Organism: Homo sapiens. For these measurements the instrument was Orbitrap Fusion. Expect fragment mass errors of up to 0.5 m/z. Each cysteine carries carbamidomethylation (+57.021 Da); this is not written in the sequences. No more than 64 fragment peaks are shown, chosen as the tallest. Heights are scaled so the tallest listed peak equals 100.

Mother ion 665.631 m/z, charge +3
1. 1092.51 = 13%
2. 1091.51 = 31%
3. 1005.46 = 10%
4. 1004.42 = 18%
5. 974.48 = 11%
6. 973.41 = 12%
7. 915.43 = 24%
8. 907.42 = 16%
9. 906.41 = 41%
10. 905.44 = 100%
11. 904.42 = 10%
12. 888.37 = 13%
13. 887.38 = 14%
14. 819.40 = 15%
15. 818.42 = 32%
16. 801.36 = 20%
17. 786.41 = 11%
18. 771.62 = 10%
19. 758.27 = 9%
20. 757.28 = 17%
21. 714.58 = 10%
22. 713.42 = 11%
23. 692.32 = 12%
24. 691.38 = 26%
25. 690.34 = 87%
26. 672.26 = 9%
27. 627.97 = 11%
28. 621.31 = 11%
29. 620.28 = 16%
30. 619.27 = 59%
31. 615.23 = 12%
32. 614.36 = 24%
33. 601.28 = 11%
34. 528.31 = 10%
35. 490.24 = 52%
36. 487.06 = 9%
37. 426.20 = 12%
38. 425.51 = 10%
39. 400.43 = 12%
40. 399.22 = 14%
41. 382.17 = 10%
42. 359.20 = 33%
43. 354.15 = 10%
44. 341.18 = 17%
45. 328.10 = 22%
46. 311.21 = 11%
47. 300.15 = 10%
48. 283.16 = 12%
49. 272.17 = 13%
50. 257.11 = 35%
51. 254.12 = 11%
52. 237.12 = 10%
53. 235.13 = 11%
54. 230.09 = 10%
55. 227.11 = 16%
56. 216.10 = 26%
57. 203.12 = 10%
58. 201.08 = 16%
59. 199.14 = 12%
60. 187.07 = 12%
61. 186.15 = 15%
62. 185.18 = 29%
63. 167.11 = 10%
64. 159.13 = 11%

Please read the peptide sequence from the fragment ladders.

With m/z 665.631 and charge 3+, the precursor has a neutral mass of 1993.871 Da.

y ladder as read from the C-terminus, with water plus a proton (19.018) as the base:
y(n) 185.18: +166.16 = a gap (residues unknown)
y(n) 272.17: +86.99 = S
y(n) 359.20: +87.03 = S
y(n) 490.24: +131.04 = M
y(n) 619.27: +129.03 = E
y(n) 690.34: +71.07 = A
y(n) 818.42: +128.08 = K/Q
y(n) 905.44: +87.02 = S
y(n) 1004.42: +98.98 = V
y(n) 1091.51: +87.09 = S
Step from the last y ion to MH+: 903.37 = a gap (residues unknown)

b series read N-terminus first; origin at a proton (1.007):
b(n) 257.11: +256.10 = a mass that would fit K/Q + K/Q
b(n) 328.10: +70.99 = A
b(n) 399.22: +71.12 = A
b(n) 528.31: +129.09 = E
b(n) 757.28: +228.97 = a gap that fits D + N, or K/Q + T (order open)
b(n) 904.42: +147.14 = F

From these steps alone: [256.10 Da]AAE[228.97 Da]FSVS(K/Q)AEMSS[166.16 Da].

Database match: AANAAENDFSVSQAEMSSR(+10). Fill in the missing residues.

256.10: AAN, 256.117 by calculation
228.97: ND, 229.070 by calculation
166.16: R(+10), 166.109 by calculation
Its calculated mass is 1993.868 Da, and the precursor gives 1993.871.

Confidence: 0.99
Peak assignments:
y1-H2O	167.11
y1	185.18
y2-H2O	254.12
b3	257.11
y2	272.17
a4	300.15
b4	328.10
y3-H2O	341.18
y3	359.20
b5-NH3	382.17
b5	399.22
y4	490.24
b6	528.31
y5-H2O	601.28
y5	619.27
y5 isotope	620.28
y6	690.34
y6 isotope	691.38
b8	757.28
b8 isotope	758.27
y7-NH3	801.36
y7	818.42
y7 isotope	819.40
y8-H2O or b9-NH3	887.38
b9	904.42
y8	905.44
y8 isotope	906.41
b10-H2O	973.41
y9	1004.42
y9 isotope	1005.46
y10	1091.51
y10 isotope	1092.51